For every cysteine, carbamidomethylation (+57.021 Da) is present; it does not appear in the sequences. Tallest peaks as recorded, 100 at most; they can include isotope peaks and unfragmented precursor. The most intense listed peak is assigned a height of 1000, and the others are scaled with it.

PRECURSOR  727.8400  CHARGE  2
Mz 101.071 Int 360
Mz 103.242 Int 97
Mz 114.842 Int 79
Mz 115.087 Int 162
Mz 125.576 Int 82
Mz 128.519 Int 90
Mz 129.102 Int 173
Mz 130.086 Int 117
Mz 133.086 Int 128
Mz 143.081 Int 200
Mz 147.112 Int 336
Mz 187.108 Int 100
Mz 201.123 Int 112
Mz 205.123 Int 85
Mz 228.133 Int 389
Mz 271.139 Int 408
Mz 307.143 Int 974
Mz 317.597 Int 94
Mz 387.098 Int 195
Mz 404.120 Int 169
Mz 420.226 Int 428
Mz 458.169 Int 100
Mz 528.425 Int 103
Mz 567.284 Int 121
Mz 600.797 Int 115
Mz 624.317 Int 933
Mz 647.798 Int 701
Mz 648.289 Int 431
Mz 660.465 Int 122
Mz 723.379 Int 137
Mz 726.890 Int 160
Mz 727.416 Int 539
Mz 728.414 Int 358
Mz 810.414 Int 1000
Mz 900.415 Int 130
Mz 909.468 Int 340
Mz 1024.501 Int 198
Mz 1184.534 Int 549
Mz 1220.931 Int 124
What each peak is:
147.112: y1
307.143: y2
420.226: y3
624.317: y5
723.379: y6
810.414: y7
1024.501: y9
1184.534: y10
143.081: b1
271.139: b2
129.102: y1-H2O
130.086: y1-NH3
647.798: y11-H2O++
648.289: y11-NH3++
115.087: a1
187.108: VS internal
404.120: QCD internal
101.071: imm(Q)
Sequence: (+43.01)-VQCDVSVGFICK
ID confidence: 0.99
Mods: carbamylation on the N-terminus
Molecular formula: C61H99N17O20S2
Monoisotopic mass: 1453.6694 Da
Precursor mass error: -2.7 ppm
Matched intensity: 67%
Backbone bonds with an ion: 9 of 11
Protein match: Mucin-2 (MUC2, Q02817)
Position in protein: 1355-1366
Neutral mass: 1453.665 Da
Residues whose order the peaks leave open: D4-V5, G8-F9

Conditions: Sample organism: Homo sapiens. Digestion was done with trypsin. Peptide fragmentation: HCD.